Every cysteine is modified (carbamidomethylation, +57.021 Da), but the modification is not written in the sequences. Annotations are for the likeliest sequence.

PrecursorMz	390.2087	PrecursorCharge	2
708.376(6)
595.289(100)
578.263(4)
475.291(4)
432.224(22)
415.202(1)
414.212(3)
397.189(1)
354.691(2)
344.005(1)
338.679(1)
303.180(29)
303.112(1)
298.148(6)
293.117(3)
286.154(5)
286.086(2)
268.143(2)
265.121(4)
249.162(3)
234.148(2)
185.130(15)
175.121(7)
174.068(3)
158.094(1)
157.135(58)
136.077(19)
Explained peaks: {"y1": 175.121, "y2": 303.180, "y3": 432.224, "y4": 595.289, "y4++": 298.148, "y5": 708.376, "y5++": 354.691, "b2": 185.130, "y1-NH3": 158.094, "y2-NH3": 286.154, "y3-H2O": 414.212, "y3-NH3": 415.202, "y4-NH3": 578.263, "a2": 157.135, "internal YE-CO": 265.121, "internal YE": 293.117, "immonium Y": 136.077}
Proposed peptide: ALYEQR (confidence 99%)
Modifications: none
Calculated monoisotopic mass: 778.3974 Da
Precursor error: +7.0 ppm
Explained intensity: 93%
Bond coverage: 5 of 5
Measured neutral mass: 778.403 Da

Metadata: Material from Homo sapiens was analysed. Peptide fragmentation: HCD.